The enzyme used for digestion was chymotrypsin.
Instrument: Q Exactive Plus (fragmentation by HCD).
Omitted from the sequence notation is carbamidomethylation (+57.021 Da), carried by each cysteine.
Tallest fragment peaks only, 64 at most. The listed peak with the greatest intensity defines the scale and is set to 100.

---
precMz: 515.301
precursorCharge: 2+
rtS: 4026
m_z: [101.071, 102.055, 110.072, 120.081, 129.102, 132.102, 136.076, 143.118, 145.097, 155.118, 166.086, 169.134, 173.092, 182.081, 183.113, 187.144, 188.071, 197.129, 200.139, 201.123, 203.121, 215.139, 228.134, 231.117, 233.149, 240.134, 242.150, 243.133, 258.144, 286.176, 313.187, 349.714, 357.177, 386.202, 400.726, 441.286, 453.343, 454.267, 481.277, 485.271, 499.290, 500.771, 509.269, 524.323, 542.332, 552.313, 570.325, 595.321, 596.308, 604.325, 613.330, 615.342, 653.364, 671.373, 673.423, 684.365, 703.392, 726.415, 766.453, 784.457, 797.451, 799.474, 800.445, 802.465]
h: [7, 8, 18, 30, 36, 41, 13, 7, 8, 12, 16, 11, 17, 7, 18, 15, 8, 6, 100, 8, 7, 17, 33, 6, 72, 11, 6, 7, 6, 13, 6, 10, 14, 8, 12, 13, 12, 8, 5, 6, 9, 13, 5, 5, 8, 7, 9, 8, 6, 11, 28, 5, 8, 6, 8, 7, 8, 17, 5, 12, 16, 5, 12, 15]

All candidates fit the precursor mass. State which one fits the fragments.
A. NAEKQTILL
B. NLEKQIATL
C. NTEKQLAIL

Select B (NLEKQIATL). The number of matched b and y ions is 1 for A, 10 for B and 1 for C.

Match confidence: near certain, 99%
Peak labels: 200.139 -> a2 | 233.149 -> y2 | 132.102 -> y1 | 228.134 -> b2 | 613.330 -> b5 | 173.092 -> int AT | 215.139 -> y2-H2O | 726.415 -> b6 | 797.451 -> b7 | 802.465 -> y7 | 357.177 -> b3 | 286.176 -> y3-H2O | 784.457 -> y7-H2O | 240.134 -> int EK-H2O | 499.290 -> int LEKQ | 595.321 -> b5-H2O | 673.423 -> y6 | 386.202 -> int EKQ | 102.055 -> immonium E | 145.097 -> int AT-CO | 101.071 -> immonium Q | 243.133 -> int LE | 485.271 -> b4 | 258.144 -> int EK | 596.308 -> b5-NH3 | 242.150 -> int QI | 313.187 -> int QIA